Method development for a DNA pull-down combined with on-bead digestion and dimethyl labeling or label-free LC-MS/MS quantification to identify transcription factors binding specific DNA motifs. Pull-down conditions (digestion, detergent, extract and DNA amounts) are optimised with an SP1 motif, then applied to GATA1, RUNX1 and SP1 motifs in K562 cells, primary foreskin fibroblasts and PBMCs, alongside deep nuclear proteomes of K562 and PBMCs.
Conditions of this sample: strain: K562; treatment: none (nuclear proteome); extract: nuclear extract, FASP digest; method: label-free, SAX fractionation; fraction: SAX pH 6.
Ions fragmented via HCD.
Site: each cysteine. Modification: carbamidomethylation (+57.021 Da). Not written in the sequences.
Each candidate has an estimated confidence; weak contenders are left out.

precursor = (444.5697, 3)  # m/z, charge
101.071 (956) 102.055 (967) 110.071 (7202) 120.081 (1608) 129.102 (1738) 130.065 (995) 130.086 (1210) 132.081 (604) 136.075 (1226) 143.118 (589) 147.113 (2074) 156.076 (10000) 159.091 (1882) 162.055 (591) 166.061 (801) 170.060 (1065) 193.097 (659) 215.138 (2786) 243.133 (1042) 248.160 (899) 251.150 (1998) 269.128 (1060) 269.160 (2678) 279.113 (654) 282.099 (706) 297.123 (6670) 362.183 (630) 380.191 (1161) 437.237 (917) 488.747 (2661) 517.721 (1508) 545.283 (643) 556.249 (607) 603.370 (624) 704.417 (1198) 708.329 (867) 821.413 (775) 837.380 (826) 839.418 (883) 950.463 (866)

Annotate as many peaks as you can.
156.076 is y1, 110.071 is immonium H, 215.138 is a2, 269.160 is y2, 488.747 is y8^2, 251.150 is y2-H2O, 380.191 is int EIH, 243.133 is b2, 102.055 is immonium E, 101.071 is immonium Q, 839.418 is y7, 950.463 is b8, 821.413 is y7-H2O, 545.283 is y9^2, 362.183 is int EIH-H2O

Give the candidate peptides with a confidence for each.
IEIHEQEAILH
Est. probability: 0.99